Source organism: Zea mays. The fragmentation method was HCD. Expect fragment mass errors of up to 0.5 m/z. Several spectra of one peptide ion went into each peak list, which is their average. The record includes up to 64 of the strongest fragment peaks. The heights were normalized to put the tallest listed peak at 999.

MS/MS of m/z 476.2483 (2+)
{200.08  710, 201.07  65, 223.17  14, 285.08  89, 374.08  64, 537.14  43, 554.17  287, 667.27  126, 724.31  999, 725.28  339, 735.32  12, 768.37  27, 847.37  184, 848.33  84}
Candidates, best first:
1) NLGLYSER (prob. 0.90)
Modified residues: none; Molecular formula: C41H66N12O14; Monoisotopic mass: 950.4821 Da; Share of listed intensity explained: 87%
Ions assigned: 200.08 (a2) | 285.08 (b3) | 374.08 (y3-NH3) | 537.14 (y4-NH3) | 554.17 (y4) | 667.27 (y5) | 724.31 (y6) | 725.28 (y6 isotope)